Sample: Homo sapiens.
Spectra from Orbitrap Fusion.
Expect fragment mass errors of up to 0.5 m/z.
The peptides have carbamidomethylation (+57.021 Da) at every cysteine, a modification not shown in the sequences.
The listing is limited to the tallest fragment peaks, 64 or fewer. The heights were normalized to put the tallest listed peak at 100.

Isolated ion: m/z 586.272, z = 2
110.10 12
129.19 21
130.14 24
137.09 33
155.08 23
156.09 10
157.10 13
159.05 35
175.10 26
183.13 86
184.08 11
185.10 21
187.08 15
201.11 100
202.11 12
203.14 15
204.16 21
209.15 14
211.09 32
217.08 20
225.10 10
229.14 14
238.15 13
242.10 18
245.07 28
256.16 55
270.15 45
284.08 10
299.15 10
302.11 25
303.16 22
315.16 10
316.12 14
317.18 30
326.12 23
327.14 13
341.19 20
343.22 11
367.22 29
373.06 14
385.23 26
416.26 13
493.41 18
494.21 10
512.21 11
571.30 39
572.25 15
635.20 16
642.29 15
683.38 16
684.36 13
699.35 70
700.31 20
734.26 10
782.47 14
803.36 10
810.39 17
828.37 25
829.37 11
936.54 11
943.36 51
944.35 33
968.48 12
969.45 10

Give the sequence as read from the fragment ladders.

Precursor neutral mass is 1170.529 Da (m/z 586.272, charge state 2+).

y-ion series, C-terminus onward, starting at 19.018 (water plus a proton):
y 155.08: +136.06 = unidentified residues
y 256.16: +101.08 = T
y 385.23: +129.07 = E
y 571.30: +186.07 = W
y 642.29: +70.99 = A
y 699.35: +57.06 = G
y 828.37: +129.02 = E
y 943.36: +114.99 = D
Whole peptide (MH+) minus the last y ion: 228.18 = a gap (could be D + L/I, or E + V, or M + P, or N + N, in either order)

So far the sequence reads (228.18 Da)DEGAWET(136.06 Da), with masses in place of the unread parts.

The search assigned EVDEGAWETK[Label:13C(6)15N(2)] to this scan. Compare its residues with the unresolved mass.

228.18: EV, 228.111 by calculation
136.06: K[Label:13C(6)15N(2)], 136.109 by calculation
The whole peptide comes to 1170.528 Da, against 1170.529 measured.

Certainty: 99%
Interpreted peaks: 201.11 a2 | 699.35 y6 | 256.16 y2 | 943.36 y8 | 571.30 y4 | 159.05 imm W | 137.09 y1-H2O | 944.35 y8 isotope | 211.09 b2-H2O | 367.22 y3-H2O | 385.23 y3 | 828.37 y7 | 155.08 y1 | 326.12 b3-H2O | 700.31 y6 isotope | 810.39 y7-H2O | 572.25 y4 isotope | 642.29 y5 | 229.14 b2 | 316.12 a3 | 238.15 y2-H2O | 512.21 b5-H2O | 829.37 y7 isotope